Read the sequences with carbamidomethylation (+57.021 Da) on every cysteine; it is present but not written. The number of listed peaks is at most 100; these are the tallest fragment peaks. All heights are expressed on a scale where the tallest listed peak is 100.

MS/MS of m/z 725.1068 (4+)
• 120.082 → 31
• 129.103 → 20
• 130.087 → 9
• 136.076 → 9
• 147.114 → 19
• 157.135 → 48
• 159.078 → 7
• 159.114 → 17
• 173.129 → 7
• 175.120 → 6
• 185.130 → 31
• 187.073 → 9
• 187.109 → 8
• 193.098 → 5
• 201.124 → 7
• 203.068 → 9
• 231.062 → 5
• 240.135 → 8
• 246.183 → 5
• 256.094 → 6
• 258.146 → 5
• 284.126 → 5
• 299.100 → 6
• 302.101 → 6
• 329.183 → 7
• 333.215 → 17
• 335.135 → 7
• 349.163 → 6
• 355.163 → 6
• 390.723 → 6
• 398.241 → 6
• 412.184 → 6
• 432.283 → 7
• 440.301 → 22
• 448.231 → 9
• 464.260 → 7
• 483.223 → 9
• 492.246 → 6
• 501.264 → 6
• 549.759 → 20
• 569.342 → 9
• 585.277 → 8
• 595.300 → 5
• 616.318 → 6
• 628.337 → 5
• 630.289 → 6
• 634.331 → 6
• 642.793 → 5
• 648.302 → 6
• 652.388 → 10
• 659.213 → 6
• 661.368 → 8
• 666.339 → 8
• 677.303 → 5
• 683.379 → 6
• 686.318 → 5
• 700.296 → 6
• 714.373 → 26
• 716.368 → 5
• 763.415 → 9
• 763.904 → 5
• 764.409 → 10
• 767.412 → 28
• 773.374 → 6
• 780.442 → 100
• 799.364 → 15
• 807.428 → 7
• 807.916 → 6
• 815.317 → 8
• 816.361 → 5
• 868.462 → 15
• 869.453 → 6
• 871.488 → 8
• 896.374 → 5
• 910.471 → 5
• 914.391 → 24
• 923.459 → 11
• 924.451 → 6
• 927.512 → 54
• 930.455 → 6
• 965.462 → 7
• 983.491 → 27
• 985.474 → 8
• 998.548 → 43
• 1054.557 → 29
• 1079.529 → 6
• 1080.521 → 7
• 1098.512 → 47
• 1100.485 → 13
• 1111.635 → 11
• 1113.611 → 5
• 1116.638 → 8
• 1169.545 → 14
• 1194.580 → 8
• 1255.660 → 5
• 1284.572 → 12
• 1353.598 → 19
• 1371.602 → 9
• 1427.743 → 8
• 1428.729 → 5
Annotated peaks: immonium F = 120.082, y1-H2O = 129.103, y1-NH3 = 130.087, y1 = 147.114, a2 = 157.135, internal DA-CO = 159.078, internal SV-CO = 159.114, internal SL-CO = 173.129, b2 = 185.130, internal DA = 187.073, internal SV = 187.109, internal SL = 201.124, internal DS = 203.068, internal DD = 231.062, internal GSL-H2O = 240.135, y2 = 246.183, internal GSL = 258.146, internal DDA = 302.101, internal GSLA = 329.183, y3 = 333.215, internal PNH = 349.163, y7 2+ = 390.723, y4 = 432.283, b4 = 440.301, internal PNHV = 448.231, y8 2+ = 464.260, b9 2+ = 492.246, b10 2+ = 549.759, y5 = 569.342, b11 2+ = 585.277, y12 2+ = 628.337, internal PNHVSV = 634.331, b12 2+ = 642.793, b6 = 652.388, b13-H2O 2+ = 677.303, y6 = 683.379, b13 2+ = 686.318, y14 2+ = 714.373, y7-NH3 = 763.415, y15 2+ = 763.904, b7 = 767.412, y7 = 780.442, y16 2+ = 807.428, b8 = 868.462, y8-NH3 = 910.471, y8 = 927.512, b9-H2O = 965.462, b9 = 983.491, y9 = 998.548, b10-H2O = 1080.521, b10 = 1098.512, y10 = 1111.635, b11 = 1169.545, y12 = 1255.660, b12 = 1284.572, b13-H2O = 1353.598, b13 = 1371.602, y14 = 1427.743
Suggested sequence: ALVRPDDTDDADSVGDGSLAFPNHVSVK
ID confidence: confident
Formula: C123H193N35O46; Residues the ladder does not order: A1-L2, V3-R4, P5-D6, G15-D16, G17-S18

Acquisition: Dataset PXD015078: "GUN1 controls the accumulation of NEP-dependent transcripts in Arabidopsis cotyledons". Biological source: Arabidopsis thaliana. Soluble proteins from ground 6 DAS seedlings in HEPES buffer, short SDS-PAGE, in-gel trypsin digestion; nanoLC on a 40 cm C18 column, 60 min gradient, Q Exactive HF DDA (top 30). Peptides were generated by digestion with trypsin.